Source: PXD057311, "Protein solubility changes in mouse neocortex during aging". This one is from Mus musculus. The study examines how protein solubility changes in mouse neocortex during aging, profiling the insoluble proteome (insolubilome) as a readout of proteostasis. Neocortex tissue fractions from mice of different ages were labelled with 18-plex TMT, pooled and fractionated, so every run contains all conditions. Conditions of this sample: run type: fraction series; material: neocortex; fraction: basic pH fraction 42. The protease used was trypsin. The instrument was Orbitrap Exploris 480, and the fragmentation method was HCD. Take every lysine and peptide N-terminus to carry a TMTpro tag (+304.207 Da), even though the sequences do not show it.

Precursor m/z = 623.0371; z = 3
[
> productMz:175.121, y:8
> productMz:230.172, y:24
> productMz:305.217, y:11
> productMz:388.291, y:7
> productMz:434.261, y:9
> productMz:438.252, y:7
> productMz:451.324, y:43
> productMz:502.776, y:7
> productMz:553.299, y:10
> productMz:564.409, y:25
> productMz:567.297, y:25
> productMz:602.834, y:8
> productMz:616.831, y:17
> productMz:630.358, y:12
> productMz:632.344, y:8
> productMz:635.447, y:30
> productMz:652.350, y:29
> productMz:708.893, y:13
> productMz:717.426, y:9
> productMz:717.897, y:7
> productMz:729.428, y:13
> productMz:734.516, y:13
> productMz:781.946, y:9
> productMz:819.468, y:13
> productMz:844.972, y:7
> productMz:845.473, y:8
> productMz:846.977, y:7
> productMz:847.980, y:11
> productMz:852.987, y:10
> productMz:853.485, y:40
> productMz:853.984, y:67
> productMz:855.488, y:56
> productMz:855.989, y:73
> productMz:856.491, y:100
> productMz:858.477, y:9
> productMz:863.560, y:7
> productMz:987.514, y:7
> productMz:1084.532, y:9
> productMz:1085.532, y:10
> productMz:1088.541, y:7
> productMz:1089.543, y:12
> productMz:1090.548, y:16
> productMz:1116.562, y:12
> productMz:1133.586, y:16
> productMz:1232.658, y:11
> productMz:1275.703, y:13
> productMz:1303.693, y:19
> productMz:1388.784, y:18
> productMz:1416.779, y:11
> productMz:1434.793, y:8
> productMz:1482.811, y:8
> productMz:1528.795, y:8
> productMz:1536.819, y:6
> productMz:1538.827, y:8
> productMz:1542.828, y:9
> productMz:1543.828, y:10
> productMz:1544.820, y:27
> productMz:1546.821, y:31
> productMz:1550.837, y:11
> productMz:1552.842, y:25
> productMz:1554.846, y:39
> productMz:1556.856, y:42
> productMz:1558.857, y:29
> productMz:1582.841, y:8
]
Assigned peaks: y1 +K (451.324), y2 +L (564.409), y3 +A (635.447), y4 +V (734.516), y5 +E (863.560), y10(2+) (717.426), b1 +E (434.261), b5(2+) (438.252), b6(2+) +E (502.776), b7 +E (1133.586), b7(2+) (567.297), b8 +V (1232.658), b8(2+) (616.831), b9 +A (1303.693), b9(2+) (652.350), b10 +L (1416.779), b10(2+) (708.893), b3-17 (630.358), b4-17 (729.428), b5-17 (858.477), b6-17 (987.514), b7-17 (1116.562), a9 (1275.703), a10 (1388.784), cleaved tag (305.217)
Candidate: EGRVEEEVALK [99%]
Theoretical neutral mass: 1866.0708 Da; Precursor error: +10.0 ppm; Matched intensity: 33%; From protein: Serine/threonine-protein phosphatase 2B catalytic subunit gamma isoform (Ppp3cc, P48455); Position in protein: 49-59; Residues whose order the peaks leave open: G2-E5